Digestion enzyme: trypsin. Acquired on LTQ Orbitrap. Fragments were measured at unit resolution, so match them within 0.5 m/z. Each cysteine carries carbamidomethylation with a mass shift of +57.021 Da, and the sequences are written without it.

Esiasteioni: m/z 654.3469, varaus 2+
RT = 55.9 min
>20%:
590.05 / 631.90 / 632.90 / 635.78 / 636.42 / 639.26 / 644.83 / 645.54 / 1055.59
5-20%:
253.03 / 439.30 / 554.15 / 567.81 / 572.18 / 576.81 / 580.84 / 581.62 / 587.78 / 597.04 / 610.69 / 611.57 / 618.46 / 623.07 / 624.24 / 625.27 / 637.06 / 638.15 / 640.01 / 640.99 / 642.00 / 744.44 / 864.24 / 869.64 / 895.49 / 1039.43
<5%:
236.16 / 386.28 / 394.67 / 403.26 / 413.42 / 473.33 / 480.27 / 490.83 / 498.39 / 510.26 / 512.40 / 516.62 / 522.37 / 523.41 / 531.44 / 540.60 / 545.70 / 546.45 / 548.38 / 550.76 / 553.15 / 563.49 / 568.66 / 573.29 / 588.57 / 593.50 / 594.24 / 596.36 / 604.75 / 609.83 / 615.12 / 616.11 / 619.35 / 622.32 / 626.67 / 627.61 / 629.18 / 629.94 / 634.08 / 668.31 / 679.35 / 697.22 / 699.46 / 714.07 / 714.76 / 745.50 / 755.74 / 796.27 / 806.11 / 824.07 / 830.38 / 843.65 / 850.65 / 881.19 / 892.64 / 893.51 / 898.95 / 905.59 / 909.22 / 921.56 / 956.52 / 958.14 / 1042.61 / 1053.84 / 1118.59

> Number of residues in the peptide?
11 residues in total.

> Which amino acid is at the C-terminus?
K, lysine.

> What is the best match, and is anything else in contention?
1) DHWNSGVVFLK(+6.02) (prob. 0.99)

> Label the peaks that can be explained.
645.54 = prec-H2O²⁺, 1055.59 = y_9, 611.57 = y_5, 895.49 = b_8, 439.30 = b_3, 253.03 = b_2, 869.64 = y_8, 622.32 = b_5-H2O, 553.15 = b_4, 1042.61 = b_9, 679.35 = b_6-H2O, 796.27 = b_7, 413.42 = y_3, 512.40 = y_4, 697.22 = b_6

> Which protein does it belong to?
GID complex subunit 9 (FYV10, P40492), residues 165 to 175.